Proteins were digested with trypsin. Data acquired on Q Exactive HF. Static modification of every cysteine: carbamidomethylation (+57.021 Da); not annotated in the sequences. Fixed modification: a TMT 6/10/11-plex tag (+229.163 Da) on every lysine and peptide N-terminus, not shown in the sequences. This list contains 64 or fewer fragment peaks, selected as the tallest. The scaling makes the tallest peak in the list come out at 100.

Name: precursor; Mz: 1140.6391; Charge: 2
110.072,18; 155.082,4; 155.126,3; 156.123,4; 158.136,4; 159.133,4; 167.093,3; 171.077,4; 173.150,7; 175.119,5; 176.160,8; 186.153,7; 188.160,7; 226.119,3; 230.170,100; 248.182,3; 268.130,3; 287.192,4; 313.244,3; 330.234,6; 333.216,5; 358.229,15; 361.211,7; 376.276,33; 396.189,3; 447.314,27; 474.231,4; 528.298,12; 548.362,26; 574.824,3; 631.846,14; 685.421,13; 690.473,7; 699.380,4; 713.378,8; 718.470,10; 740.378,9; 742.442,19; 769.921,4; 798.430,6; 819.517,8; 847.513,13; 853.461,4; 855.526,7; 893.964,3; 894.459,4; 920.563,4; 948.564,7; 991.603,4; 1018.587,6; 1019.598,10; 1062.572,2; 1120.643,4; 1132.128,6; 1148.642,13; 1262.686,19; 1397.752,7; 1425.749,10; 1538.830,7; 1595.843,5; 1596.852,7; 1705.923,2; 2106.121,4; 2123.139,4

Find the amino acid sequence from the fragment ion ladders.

Precursor at m/z 1140.6391 and 2+, hence neutral mass 2279.264 Da.

y series, read from the C-terminus, beginning at water plus a proton (19.018):
y1 376.276: +357.258 = K(+229.16)
y2 447.314: +71.038 = A
y3 548.362: +101.048 = T
y4 685.421: +137.059 = H
y5 742.442: +57.021 = G
y6 855.526: +113.084 = L/I
y7 1018.587: +163.061 = Y
Gap between the last y ion and the whole peptide (MH+): 1261.68 = a gap, left open

From the N-terminus, the b series, with one proton (1.007) as its origin:
b1 361.211: +360.204 = M with the terminal +229.16
b2 718.470: +357.259 = K(+229.16)
b3 847.513: +129.043 = E
b4 948.564: +101.051 = T
b5 1019.598: +71.034 = A
b6 1148.642: +129.044 = E
b7 1262.686: +114.044 = N
b8 1425.749: +163.063 = Y
b9 1538.830: +113.081 = L/I
b10 1595.843: +57.013 = G

The peptide in the match is MKETAENYLGHTAK, at 2279.255 Da by calculation. Caveat: nothing in these steps tells L from I.

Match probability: 0.99
Identified fragments: y1 +K = 376.276 | y2 +A = 447.314 | y3 +T = 548.362 | y4 +H = 685.421 | y5 +G = 742.442 | y6 +L = 855.526 | y7 +Y = 1018.587 | b1 +M = 361.211 | b2 +K = 718.470 | b3 +E = 847.513 | b4 +T = 948.564 | b5 +A = 1019.598 | b6 +E = 1148.642 | b7 +N = 1262.686 | b7++ = 631.846 | b8 +Y = 1425.749 | b8++ = 713.378 | b9 +L = 1538.830 | b9++ = 769.921 | b10 +G = 1595.843 | b10++ = 798.430 | a1 = 333.216 | a2 = 690.473 | a3 = 819.517 | a4 = 920.563 | a5 = 991.603 | a6 = 1120.643 | a8 = 1397.752 | precursor-NH3++ = 1132.128 | imm(H) = 110.072 | intact tag = 230.170 | b10 M+1 = 1596.852